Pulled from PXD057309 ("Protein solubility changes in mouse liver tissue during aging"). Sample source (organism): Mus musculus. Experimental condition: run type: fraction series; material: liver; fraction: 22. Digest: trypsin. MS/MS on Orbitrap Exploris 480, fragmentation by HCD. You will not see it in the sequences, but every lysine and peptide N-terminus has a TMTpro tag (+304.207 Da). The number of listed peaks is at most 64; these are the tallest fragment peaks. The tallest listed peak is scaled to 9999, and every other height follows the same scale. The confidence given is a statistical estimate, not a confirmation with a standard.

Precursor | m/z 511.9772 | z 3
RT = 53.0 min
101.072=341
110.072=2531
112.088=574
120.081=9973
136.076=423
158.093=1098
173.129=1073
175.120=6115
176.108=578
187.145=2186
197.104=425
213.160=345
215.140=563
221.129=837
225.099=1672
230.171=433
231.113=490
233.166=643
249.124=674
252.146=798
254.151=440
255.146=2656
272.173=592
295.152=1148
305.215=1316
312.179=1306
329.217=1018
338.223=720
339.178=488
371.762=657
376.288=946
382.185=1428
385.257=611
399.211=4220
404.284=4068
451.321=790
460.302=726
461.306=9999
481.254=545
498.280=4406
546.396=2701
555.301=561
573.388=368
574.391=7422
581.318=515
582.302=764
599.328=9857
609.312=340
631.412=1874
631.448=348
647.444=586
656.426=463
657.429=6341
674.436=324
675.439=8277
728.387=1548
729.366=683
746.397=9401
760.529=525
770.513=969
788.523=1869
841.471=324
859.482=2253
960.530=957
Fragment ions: y1 +R at 175.120, y2 +H at 312.179, y3 +S at 399.211, y4 +V at 498.280, y5 +T at 599.328, y6 +F at 746.397, y7 +L at 859.482, y8 +T at 960.530, b1 +V at 404.284, b2 +G at 461.306, b3 +I at 574.391, b4 +T at 675.439, b5 +L at 788.523, y1-NH3 at 158.093, y2-NH3 at 295.152, y3-NH3 at 382.185, y4-NH3 at 481.254, y5-H2O at 581.318, y5-NH3 at 582.302, y6-H2O at 728.387, y6-NH3 at 729.366, y7-H2O at 841.471, b4-H2O at 657.429, b5-H2O at 770.513, a1 at 376.288, a3 at 546.396, a4 at 647.444, a5 at 760.529, internal IT-CO at 187.145, internal SH-CO at 197.104, internal IT at 215.140, internal FT-CO at 221.129, internal SH at 225.099, internal FT-H2O at 231.113, internal FT at 249.124, immonium H at 110.072, immonium R-NH3 at 112.088, immonium F at 120.081, cleaved tag at 305.215
Sequence: VGITLFTVSHR
Confidence: 0.99
Alternatives: nothing close
Formula: C64[13C]7H117N17[15N]2O18
Monoisotopic mass: 1532.9000 Da
Precursor error: +6.4 ppm
Bonds covered: 10 of 10
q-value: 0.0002
Organism: Mus musculus
Order not shown by the fragments: none